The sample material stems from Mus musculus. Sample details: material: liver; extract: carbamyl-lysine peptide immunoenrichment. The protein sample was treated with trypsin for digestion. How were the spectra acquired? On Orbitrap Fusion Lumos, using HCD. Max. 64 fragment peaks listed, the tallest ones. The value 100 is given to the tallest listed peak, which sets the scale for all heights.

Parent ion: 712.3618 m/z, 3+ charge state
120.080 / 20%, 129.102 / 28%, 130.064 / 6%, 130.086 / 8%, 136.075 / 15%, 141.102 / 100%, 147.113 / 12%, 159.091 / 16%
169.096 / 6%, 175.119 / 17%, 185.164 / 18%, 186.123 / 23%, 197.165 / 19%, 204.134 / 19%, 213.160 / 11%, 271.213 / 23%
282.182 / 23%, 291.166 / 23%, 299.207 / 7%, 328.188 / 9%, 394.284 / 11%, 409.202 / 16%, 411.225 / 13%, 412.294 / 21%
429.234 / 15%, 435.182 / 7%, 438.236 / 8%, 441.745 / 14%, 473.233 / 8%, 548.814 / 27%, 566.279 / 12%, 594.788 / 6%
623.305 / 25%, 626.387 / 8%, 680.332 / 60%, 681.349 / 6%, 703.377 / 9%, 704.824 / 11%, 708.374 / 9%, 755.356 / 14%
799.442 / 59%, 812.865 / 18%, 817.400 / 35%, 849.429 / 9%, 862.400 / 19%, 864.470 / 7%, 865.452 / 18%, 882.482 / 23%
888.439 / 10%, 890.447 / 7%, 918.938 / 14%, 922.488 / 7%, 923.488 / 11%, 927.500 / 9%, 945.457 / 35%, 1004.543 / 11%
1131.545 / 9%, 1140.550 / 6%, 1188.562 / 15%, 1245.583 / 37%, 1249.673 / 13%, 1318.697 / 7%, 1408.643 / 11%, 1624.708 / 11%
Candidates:
1. K[Carbamidomethyl]IIVDTYGGWGAHGGGAFSGK (0.70)
2. [Carbamidomethyl]-KIIVDTYGGWGAHGGGAFSGK (0.20)
These differ only in where the modification sits.
Observed mass: 2134.064 Da
Peak assignments (best match):
141.102  b2-H2O²⁺
680.332  y8
1245.583  y14
817.400  y9
945.457  y11
129.102  y1-H2O
623.305  y7
291.166  y3
186.123  y2-H2O
282.182  b2-NH3
271.213  a2
412.294  b3
120.080  imm F
862.400  y18²⁺
204.134  y2
185.164  int. IV-CO
812.865  y17²⁺
409.202  y9²⁺
159.091  imm W
136.075  imm Y
1188.562  y13
429.234  int. IVDT
755.356  y16²⁺
918.938  y19²⁺
147.113  y1
566.279  y12²⁺
1408.643  y15
704.824  y15²⁺
394.284  b3-H2O
213.160  int. IV
1624.708  y17
1004.543  b9
888.439  y10
849.429  b17²⁺
1131.545  y12
328.188  int. IVD
626.387  b5
473.233  y11²⁺
438.236  y4
130.086  y1-NH3
299.207  b2
1318.697  b12
594.788  y13²⁺